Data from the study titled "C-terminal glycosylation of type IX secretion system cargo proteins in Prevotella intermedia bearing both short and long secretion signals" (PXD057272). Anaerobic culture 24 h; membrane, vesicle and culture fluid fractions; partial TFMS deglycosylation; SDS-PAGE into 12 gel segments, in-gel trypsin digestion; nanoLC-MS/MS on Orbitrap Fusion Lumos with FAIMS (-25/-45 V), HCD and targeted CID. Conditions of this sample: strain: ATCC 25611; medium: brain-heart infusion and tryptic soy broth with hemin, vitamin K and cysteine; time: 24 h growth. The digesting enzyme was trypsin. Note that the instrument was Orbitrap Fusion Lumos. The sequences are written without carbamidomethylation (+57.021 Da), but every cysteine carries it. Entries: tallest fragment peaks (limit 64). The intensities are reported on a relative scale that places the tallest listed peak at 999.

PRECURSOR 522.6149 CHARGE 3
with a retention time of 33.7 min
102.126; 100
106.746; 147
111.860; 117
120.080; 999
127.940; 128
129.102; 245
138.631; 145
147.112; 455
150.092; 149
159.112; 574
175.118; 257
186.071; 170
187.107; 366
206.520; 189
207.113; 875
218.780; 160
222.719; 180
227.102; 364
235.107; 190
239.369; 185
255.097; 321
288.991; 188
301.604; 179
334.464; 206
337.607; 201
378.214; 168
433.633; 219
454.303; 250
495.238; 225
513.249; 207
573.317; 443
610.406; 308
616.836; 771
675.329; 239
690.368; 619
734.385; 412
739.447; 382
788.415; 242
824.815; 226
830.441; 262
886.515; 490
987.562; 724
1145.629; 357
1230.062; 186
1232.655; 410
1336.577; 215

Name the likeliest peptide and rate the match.
VSFSGTTFERPPLK (prob. 0.99)

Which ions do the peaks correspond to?
* 120.080 = imm(F)
* 207.113 = internal-SF-CO
* 616.836 = y11^2
* 987.562 = y8
* 690.368 = y12^2
* 159.112 = a2
* 886.515 = y7
* 147.112 = y1
* 573.317 = y10^2
* 1232.655 = y11
* 739.447 = y6
* 187.107 = b2
* 1145.629 = y10
* 610.406 = y5
* 454.303 = y4
* 129.102 = y1-H2O
* 235.107 = internal-SF

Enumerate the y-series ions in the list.
y1, y4, y5, y6, y7, y8, y10, y11 and y12.

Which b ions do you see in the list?
b2.